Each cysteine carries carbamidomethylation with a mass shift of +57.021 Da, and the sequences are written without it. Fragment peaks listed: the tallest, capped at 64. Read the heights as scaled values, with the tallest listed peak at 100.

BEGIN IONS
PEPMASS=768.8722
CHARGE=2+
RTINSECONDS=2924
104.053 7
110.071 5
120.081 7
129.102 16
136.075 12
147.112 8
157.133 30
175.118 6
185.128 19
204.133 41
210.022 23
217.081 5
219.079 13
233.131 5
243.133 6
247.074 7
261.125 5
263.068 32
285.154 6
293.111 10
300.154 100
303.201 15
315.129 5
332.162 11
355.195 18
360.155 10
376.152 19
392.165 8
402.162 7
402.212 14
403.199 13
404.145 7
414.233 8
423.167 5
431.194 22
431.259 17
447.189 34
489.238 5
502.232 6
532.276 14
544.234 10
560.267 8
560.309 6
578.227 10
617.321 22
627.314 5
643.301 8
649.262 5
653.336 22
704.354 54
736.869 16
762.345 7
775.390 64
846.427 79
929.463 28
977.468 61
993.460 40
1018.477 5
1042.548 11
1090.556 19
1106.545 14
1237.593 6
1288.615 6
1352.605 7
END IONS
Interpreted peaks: 147.112 is y1; 204.133 is y2; 303.201 is y3; 431.259 is y4; 617.321 is y6; 704.354 is y7; 775.390 is y8; 846.427 is y9; 977.468 is y10; 489.238 is y10++; 1090.556 is y11; 1237.593 is y12; 1352.605 is y13; 185.128 is b2; 300.154 is b3; 447.189 is b4; 560.267 is b5; 762.345 is b7; 129.102 is y1-H2O; 414.233 is y4-NH3; 1288.615 is y13-CH4SO; 627.314 is b6-CH4SO; 157.133 is a2; 532.276 is a5; 736.869 is precursor-CH4SO++; 233.131 is int(M[Oxidation]I-CO); 261.125 is int(M[Oxidation]I); 263.068 is int(DM[Oxidation]); 285.154 is int(QVG); 315.129 is int(GEQ); 376.152 is int(LDM[Oxidation]); 392.165 is int(M[Oxidation]IM); 402.162 is int(SGEQ); 104.053 is immonium M
Candidate: ALDM[Oxidation]IMAASGEQVGK
How sure: likely
Next best: ALDMIM[Oxidation]AASGEQVGK - unlikely
These differ only in where the modification sits.
Observed mass: 1535.730 Da

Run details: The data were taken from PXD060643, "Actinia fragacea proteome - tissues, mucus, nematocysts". The sample derives from Actinia fragacea. Recorded for this sample: extract: SDT buffer protein extract, trypsin digest. Peptides were produced with trypsin as the protease. The experiment used Q Exactive HF as its mass spectrometer.